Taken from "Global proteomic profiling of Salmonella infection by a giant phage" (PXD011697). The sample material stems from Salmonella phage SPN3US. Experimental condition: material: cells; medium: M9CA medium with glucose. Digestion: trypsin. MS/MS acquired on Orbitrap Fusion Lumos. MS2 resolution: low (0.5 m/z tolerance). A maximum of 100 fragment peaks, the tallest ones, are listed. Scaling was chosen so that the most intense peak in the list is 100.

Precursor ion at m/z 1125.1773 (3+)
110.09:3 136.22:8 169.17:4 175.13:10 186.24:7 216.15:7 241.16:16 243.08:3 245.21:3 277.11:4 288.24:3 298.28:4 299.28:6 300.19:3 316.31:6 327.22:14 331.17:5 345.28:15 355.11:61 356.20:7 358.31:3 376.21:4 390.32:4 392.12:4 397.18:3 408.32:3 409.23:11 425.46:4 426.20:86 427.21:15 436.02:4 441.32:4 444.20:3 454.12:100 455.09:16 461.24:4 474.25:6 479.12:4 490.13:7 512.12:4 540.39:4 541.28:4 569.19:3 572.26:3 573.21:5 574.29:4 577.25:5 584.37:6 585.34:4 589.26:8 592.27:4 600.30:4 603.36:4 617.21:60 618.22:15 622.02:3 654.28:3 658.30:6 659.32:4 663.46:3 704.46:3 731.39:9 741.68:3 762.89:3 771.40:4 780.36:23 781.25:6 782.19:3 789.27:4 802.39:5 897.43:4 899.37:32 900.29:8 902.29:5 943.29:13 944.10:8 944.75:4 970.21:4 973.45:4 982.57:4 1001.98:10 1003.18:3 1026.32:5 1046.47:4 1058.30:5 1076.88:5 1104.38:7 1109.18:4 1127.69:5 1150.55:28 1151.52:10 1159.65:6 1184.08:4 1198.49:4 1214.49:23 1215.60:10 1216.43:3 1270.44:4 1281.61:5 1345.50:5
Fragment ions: [(175.13, "y1"), (288.24, "y2"), (345.28, "y3"), (474.25, "y4"), (603.36, "y5"), (731.39, "y7"), (802.39, "y8"), (899.37, "y9"), (1046.47, "y10"), (1214.49, "y12"), (1345.50, "y13"), (1001.98, "y18²⁺"), (1109.18, "y20²⁺"), (1159.65, "y21²⁺"), (241.16, "b2"), (355.11, "b3"), (454.12, "b4"), (617.21, "b5"), (780.36, "b6"), (943.29, "b7"), (1150.55, "y21-H2O²⁺"), (426.20, "a4"), (327.22, "a3 or y3-H2O"), (110.09, "imm. H"), (356.20, "b3 iso1"), (455.09, "b4 iso1"), (618.22, "b5 iso1"), (781.25, "b6 iso1"), (900.29, "y9 iso1"), (944.10, "b7 iso1"), (1215.60, "y12 iso1")]
Top hit: (pyro)-QENVYYYITTLNENYHMPAM(ox)PAGAEEGIR (fairly high)
Modified residues: cyclisation to pyroglutamate on the N-terminus and oxidation on M20
Molecular formula: C149H217N37O49S2
Calculated monoisotopic mass: 3372.5067 Da
Intensity explained: 65%
Bond coverage: 20 of 28
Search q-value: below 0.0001
Precursor neutral mass: 3372.510 Da
Residues the ladder does not order: Q1-E2, T10-L11, N12-H16, P18-A19, G23-A24